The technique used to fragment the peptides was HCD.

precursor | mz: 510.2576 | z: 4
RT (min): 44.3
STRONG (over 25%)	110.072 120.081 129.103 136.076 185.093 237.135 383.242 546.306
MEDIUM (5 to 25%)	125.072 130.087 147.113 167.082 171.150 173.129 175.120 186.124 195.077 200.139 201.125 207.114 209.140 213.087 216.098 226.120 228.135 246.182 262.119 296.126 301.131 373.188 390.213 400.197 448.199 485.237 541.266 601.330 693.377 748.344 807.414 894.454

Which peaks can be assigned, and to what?
m/z 147.113: y1
m/z 246.182: y2
m/z 383.242: y3
m/z 546.306: y4
m/z 693.377: y5
m/z 807.414: y6
m/z 894.454: y7
m/z 213.087: b2
m/z 541.266: b5
m/z 129.103: y1-18
m/z 130.087: y1-17
m/z 195.077: b2-18
m/z 296.126: b3-18
m/z 185.093: a2
m/z 200.139: internal NL-28
m/z 209.140: internal HV-28
m/z 216.098: internal TN
m/z 228.135: internal NL
m/z 237.135: internal HV
m/z 262.119: internal FN
m/z 301.131: internal YH
m/z 390.213: internal KFN
m/z 400.197: internal YHV
m/z 448.199: internal FYH
m/z 110.072: immonium H
m/z 120.081: immonium F
m/z 136.076: immonium Y

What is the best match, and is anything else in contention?
DPTNLDKFNVSNFYHVK
Reliability: very strong, 99%

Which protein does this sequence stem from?
RING-type E3 ubiquitin-protein ligase PPIL2 (PPIL2, Q13356), residues 160 to 176.